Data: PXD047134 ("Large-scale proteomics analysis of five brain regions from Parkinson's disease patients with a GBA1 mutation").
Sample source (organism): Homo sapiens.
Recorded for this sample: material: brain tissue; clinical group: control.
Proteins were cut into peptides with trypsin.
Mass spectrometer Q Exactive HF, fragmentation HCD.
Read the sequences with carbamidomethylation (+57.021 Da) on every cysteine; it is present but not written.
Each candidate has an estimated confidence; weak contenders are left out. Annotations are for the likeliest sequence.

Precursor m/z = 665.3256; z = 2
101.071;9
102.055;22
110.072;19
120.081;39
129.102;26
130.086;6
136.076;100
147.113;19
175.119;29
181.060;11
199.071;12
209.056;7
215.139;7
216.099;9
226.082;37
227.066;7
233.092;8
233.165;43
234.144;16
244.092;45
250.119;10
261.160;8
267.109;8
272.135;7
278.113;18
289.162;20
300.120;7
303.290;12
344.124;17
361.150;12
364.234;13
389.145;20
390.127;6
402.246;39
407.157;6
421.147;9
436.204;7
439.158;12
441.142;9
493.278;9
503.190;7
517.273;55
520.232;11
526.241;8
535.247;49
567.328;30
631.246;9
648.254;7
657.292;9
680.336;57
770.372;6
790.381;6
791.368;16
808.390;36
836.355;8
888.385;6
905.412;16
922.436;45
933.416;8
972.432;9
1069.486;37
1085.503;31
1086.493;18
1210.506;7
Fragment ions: 147.113 = y1; 234.144 = y2; 520.232 = y5; 657.292 = y6; 770.372 = y7; 972.432 = y9; 1069.486 = y10; 535.247 = y10^2; 261.160 = b2; 129.102 = y1-H2O; 130.086 = y1-NH3; 526.241 = y10-H2O^2; 233.165 = a2; 300.120 = internal PSD; 110.072 = immonium H; 120.081 = immonium F
Ranking:
  FLPSDLHNGDSK (prob. 99%)
Modifications: none
Formula: C58H88N16O20
Calculated monoisotopic mass: 1328.6361 Da
Share of listed intensity explained: 26%
Bonds covered: 7 of 11
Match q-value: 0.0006
Protein match: Sulfotransferase 4A1 (SULT4A1, Q9BR01)
Protein positions: 116-127
Measured neutral mass: 1328.637 Da
Likely interfering peptide: ENYNQYDLNR, charge 2, m/z 664.80; its peaks: 175.119 = y1; 244.092 = b2; 289.162 = y2; 402.246 = y3; 407.157 = b3; 517.273 = y4; 680.336 = y5; 808.390 = y6; 922.436 = y7